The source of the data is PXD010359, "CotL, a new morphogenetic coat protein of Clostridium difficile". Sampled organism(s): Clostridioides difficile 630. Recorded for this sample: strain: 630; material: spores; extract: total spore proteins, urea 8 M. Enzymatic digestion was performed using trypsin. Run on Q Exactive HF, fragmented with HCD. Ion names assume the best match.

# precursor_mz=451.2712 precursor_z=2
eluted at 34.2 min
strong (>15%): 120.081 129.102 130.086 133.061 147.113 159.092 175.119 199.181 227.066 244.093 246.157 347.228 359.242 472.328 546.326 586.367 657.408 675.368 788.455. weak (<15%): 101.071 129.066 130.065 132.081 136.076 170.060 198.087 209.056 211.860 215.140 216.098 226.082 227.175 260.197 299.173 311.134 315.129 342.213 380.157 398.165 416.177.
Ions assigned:
147.11 → y1+
260.20 → y2+
347.23 → y3+
546.33 → y5+
675.37 → y6+
788.46 → y7+
227.18 → b2+
129.10 → y1-H2O+
130.09 → y1-NH3+
199.18 → a2+
416.18 → int. EAQS
101.07 → imm Q
Sequence: LIEAQSLK
How sure: confident, 99%
Modifications: none | Calculated monoisotopic mass: 900.5280 Da | Precursor mass error: -0.2 ppm | Bond coverage: 6 of 7 | Order not shown by the fragments: A4-Q5